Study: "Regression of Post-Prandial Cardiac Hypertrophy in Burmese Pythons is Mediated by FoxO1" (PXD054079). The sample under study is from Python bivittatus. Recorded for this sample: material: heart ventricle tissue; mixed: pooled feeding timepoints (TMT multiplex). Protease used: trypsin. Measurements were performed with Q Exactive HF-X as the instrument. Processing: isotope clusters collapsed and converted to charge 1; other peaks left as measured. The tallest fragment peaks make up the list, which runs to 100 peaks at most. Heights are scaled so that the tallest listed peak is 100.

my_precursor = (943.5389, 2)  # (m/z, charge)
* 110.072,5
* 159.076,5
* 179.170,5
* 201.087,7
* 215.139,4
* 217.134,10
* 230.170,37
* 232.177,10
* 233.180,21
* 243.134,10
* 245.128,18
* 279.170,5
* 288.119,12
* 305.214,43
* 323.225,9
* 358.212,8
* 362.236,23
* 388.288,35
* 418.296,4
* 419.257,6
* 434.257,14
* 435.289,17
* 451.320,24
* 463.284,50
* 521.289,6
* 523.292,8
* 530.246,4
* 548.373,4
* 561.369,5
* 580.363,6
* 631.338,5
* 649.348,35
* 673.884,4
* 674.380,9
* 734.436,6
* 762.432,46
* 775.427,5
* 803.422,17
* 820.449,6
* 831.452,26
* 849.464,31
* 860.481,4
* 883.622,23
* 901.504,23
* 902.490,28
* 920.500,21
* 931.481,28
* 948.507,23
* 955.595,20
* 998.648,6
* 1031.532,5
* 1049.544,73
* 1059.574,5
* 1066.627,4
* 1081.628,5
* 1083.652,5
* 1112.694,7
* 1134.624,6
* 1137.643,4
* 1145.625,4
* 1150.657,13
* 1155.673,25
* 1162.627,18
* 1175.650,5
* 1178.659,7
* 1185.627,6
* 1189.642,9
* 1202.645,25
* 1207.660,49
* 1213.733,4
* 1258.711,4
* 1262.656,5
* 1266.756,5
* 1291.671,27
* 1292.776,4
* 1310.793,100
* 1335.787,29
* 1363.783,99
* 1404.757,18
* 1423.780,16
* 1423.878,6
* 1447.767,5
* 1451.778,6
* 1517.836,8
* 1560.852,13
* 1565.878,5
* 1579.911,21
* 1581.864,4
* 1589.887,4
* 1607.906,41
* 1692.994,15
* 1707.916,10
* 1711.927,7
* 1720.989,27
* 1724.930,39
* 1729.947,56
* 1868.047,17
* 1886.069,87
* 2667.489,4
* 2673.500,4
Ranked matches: {"(+304.21)-GTPNEQK(+304.21)PFLF": "99%"}
Chemical formula: C76[13C]14H138N16[15N]4O23
Calculated mass: 1885.0595 Da
Cleavages seen: 8 of 10
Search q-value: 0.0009
From protein: Choline transporter-like protein (SLC44A2, A0A9F2QXX5)
Peptide ends: one end was not made by the enzyme
Ion assignments:
b7 1363.783
precursor 1886.069
b2 463.284
whole tag 305.214
b9 1607.906
a7 1335.787
b6 931.481
b10 1720.989
b1 362.236
internal-PNEQK(+304.21) 901.504
a9 1579.911
y5 955.595
a2 435.289
b5 803.422
y9 1423.780
a10 1692.994
b4 674.380
internal-PFL 358.212
y4 523.292
a5 775.427
y6 1083.652
y2 279.170
b9-H2O 1589.887
y6-NH3 1066.627
b7-NH3(2+) 673.884